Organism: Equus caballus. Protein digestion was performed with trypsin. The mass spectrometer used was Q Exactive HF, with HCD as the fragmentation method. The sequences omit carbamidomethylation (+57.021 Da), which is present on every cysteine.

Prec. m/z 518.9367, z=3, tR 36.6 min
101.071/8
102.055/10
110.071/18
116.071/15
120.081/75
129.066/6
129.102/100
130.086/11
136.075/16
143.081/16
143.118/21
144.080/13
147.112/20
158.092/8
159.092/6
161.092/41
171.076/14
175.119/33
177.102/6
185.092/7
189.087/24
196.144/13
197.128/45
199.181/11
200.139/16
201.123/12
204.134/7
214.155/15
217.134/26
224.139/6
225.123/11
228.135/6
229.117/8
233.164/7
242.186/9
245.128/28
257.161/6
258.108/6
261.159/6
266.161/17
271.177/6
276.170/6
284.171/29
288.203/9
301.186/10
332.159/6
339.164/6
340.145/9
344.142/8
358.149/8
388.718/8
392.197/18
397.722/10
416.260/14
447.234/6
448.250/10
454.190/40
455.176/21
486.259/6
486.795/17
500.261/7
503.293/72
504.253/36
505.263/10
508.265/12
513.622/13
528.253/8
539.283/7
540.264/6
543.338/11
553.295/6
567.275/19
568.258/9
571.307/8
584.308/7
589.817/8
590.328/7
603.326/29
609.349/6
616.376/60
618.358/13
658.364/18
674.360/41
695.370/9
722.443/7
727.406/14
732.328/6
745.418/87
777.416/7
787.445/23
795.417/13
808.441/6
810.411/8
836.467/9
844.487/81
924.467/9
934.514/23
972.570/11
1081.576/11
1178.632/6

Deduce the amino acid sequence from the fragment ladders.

For the precursor at m/z 518.9367 in charge state 3+, the neutral mass is 1553.788 Da.

The y ladder begins at 19.018 (water plus a proton) and is read from the C-terminus:
y1 147.112: +128.094 = K
y2 284.171: +137.059 = H
y3 447.234: +163.063 = Y
y4 504.253: +57.019 = G
y5 603.326: +99.073 = V
y6 674.360: +71.034 = A
y7 787.445: +113.085 = L/I
y8 934.514: +147.069 = F
y9 1081.576: +147.062 = F
y10 1178.632: +97.056 = P
From the last y ion to the intact peptide (MH+): 376.16 = a gap, not read here

What the steps support is [376.16 Da]PFFLAVGYHK; they leave the rest open. Leu and Ile weigh the same, so both are written L.

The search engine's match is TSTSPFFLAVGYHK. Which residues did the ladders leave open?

TSTS accounts for the 376.16 gap (calc. 376.159).
Total: 1553.788 Da calculated, 1553.788 Da from the precursor.

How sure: 0.99
Fragment annotation: 147.112 y1; 284.171 y2; 447.234 y3; 504.253 y4; 603.326 y5; 674.360 y6; 787.445 y7; 934.514 y8; 1081.576 y9; 1178.632 y10; 589.817 y10++; 189.087 b2; 129.102 y1-H2O; 130.086 y1-NH3; 266.161 y2-H2O; 171.076 b2-H2O; 161.092 a2; 228.135 internal-AVG; 332.159 internal-SPF; 358.149 internal-GYH; 392.197 internal-PFF; 110.071 imm H; 120.081 imm F; 136.075 imm Y